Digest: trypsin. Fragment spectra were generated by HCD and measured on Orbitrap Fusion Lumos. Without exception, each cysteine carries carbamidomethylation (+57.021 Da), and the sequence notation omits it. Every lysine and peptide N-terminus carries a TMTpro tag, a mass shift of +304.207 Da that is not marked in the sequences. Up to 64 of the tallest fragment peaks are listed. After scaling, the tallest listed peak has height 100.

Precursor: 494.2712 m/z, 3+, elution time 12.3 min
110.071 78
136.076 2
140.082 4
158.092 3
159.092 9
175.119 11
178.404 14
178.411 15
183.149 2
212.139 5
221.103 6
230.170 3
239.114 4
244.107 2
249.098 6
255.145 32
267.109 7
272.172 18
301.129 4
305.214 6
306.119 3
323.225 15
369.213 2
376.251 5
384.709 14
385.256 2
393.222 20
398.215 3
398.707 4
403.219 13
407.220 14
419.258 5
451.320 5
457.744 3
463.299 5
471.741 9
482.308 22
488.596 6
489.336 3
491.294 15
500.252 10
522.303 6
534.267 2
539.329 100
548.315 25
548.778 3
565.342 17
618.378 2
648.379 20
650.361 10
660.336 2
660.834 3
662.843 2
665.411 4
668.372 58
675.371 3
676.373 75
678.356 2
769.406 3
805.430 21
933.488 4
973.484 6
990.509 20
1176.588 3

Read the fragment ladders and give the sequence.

Given a precursor m/z of 494.2712 and a charge of 3+, the neutral mass equals 1479.792 Da.

y ladder (C-terminus first), start = water + proton (19.018):
y1 175.119: +156.101 = R
y2 272.172: +97.053 = P
y3 385.256: +113.084 = L/I
y4 482.308: +97.052 = P
y5 539.329: +57.021 = G
y6 668.372: +129.043 = E
y7 805.430: +137.058 = H
y8 933.488: +128.058 = Q
y9 990.509: +57.021 = G
MH+ minus the last y ion: 490.29 = W with the terminal +304.21

b ladder (N-terminus first), start = proton (1.007):
b1 491.294: +490.287 = W with the terminal +304.21
b2 548.315: +57.021 = G
b3 676.373: +128.058 = Q

Sequence matched: WGQHEGPLPR (theoretical mass 1479.791 Da). The masses do not tell L from I, so that choice is not read from the ladders.

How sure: 99%
Peak labels: 110.07 -> imm. H, 158.09 -> y1-NH3, 159.09 -> imm. W, 175.12 -> y1, 239.11 -> int HE-CO, 249.10 -> int HE-H2O, 255.15 -> y2-NH3, 267.11 -> int HE, 272.17 -> y2, 305.21 -> tag ion, 385.26 -> y3, 398.22 -> b4-H2O++, 398.71 -> b4-NH3++, 403.22 -> y7++, 407.22 -> b4++, 463.30 -> a1, 471.74 -> b5++, 482.31 -> y4, 488.60 -> prec-NH3+++, 491.29 -> b1, 500.25 -> b6++, 522.30 -> y5-NH3, 539.33 -> y5, 548.32 -> b2, 548.78 -> b7++, 648.38 -> a3, 650.36 -> y6-H2O, 668.37 -> y6, 676.37 -> b3, 805.43 -> y7, 933.49 -> y8, 973.48 -> y9-NH3, 990.51 -> y9